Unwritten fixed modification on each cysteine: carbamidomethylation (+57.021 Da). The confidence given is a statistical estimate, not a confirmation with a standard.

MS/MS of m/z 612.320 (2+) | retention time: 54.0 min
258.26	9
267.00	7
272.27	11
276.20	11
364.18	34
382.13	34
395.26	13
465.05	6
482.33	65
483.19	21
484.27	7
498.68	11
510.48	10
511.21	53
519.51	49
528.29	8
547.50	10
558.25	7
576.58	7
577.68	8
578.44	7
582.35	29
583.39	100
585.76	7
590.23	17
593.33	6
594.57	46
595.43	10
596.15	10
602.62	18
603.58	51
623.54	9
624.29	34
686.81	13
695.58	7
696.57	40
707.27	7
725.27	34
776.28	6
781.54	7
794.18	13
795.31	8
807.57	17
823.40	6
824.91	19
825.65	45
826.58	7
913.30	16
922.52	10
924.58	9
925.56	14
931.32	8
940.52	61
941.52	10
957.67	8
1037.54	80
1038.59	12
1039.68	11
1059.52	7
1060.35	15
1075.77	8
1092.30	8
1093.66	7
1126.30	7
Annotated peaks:
mz,ion
395.26,y3+
482.33,y4+
583.39,y5+
696.57,y6+
825.65,y7+
940.52,y8+
1037.54,y9+
519.51,y9++
528.29,b4+
807.57,y7-H2O+
922.52,y8-H2O+
924.58,b8-H2O+
603.58,prec-H2O++
483.19,y4+ 13C
826.58,y7+ 13C
941.52,y8+ 13C
1038.59,y9+ 13C
ID: WPDEITSLEK(+6.02), probability 99%
Mods: a heavy SILAC label on K10
Chemical formula: C49[13C]6H84N12O19
Bond coverage: 7 of 9
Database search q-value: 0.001
Organism: Saccharomyces cerevisiae
Measured neutral mass: 1222.625 Da

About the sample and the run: The sample comes from Saccharomyces cerevisiae. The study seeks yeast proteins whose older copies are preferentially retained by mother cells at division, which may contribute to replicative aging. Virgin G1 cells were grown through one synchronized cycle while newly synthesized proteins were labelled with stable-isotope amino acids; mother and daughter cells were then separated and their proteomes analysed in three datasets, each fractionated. Conditions of this sample: run type: fraction series; material: mother cells; time: one synchronized cell cycle from virgin G1 cells; fraction: 2. The digestion used trypsin. Acquisition was done on LTQ Orbitrap. MS2 resolution: low (0.5 m/z tolerance).